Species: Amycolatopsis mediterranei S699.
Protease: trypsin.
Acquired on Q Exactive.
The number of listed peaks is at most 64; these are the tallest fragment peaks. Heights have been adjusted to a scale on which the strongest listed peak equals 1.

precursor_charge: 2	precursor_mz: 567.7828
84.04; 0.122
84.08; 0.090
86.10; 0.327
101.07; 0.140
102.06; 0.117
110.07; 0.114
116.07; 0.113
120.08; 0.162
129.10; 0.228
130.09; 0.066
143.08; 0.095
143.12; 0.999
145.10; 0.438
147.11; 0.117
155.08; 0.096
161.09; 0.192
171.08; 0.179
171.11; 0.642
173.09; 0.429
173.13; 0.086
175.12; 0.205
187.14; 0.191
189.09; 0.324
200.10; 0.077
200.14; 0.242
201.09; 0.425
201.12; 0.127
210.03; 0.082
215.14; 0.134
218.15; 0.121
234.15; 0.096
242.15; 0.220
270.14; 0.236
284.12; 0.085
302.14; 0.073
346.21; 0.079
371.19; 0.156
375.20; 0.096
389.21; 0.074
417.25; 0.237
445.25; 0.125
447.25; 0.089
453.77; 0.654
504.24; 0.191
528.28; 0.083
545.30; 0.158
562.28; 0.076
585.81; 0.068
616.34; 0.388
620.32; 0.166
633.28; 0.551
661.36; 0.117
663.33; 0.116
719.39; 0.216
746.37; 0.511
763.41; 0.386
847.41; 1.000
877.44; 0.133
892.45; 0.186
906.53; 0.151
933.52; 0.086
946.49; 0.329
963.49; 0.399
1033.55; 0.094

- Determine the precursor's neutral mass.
  Neutral mass = 2 × (m/z − 1.00728) = 1133.551 Da.

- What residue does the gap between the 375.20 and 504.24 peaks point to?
  The difference is 129.04, which corresponds to glutamate (E), residue mass 129.04.

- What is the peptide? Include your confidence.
  STVTLEEAER (confidence 0.90)

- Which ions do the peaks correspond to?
  84.04 [immonium E-18], 86.10 [immonium L/I], 102.06 [immonium E], 161.09 [a2], 171.08 [b2-18], 175.12 [y1], 189.09 [b2], 270.14 [b3-18], 371.19 [b4-18], 375.20 [y3], 389.21 [b4], 504.24 [y4], 633.28 [y5], 746.37 [y6], 847.41 [y7], 946.49 [y8]
Likely co-fragmented peptide: AVAEFAQAQAK, charge 2, m/z 567.30; its peaks: 147.11 [y1], 171.11 [b2], 218.15 [y2], 242.15 [b3], 346.21 [y3], 417.25 [y4], 545.30 [y5], 616.34 [y6], 763.41 [y7], 892.45 [y8], 963.49 [y9]